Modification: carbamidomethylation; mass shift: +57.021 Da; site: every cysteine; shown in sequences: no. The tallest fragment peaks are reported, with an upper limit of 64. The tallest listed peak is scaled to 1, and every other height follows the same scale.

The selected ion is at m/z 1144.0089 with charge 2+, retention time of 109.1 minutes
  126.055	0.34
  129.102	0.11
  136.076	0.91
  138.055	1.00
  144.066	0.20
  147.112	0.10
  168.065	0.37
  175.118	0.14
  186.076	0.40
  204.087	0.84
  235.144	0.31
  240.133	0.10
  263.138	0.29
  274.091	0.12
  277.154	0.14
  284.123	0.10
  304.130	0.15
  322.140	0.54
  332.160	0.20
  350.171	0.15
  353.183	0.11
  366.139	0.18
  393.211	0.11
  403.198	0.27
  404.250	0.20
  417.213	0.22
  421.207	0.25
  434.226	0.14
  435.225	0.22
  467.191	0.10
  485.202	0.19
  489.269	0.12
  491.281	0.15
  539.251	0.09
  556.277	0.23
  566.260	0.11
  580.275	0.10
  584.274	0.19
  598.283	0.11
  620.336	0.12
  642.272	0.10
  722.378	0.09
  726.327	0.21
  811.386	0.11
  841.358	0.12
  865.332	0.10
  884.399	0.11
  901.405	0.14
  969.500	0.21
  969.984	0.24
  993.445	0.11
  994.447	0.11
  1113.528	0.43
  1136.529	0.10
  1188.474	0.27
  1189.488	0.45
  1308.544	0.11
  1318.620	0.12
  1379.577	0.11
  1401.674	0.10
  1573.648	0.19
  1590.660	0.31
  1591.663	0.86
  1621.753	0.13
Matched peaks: 136.076 -> Imm-Y | 322.140 -> int. SAY | 235.144 -> a2 | 1590.660 -> y13 | 263.138 -> b2 | 1188.474 -> y9-H2O | 403.198 -> b4-H2O | 421.207 -> b4 | 556.277 -> a5 | 435.225 -> int. SAYI | 726.327 -> y6 | 332.160 -> b3-H2O | 1573.648 -> y13-NH3 | 584.274 -> b5 | 350.171 -> b3 | 304.130 -> int. SAY-H2O | 434.226 -> y4 | 841.358 -> y7 | 393.211 -> a4 | 129.102 -> y1-H2O | 566.260 -> b5-H2O | 147.112 -> y1 | 284.123 -> int. PDA | 467.191 -> int. TW[Oxidation]Y
Shortlist:
  YVSAYIPDATW[Oxidation]YDYETGEK, probability 0.50
  YVSAYIP[Oxidation]DATWYDYETGEK, probability 0.20
Precursor neutral mass: 2286.003 Da

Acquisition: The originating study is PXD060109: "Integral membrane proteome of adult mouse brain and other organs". In terms of species, the sample is from Mus musculus. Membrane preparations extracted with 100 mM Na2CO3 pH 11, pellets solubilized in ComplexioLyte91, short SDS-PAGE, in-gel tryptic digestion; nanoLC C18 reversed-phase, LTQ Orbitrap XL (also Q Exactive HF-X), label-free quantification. The sample: genotype: wild type; material: intestine; extract: integral membrane fraction (carbonate-extracted); time: adult. Cleavage enzyme: trypsin.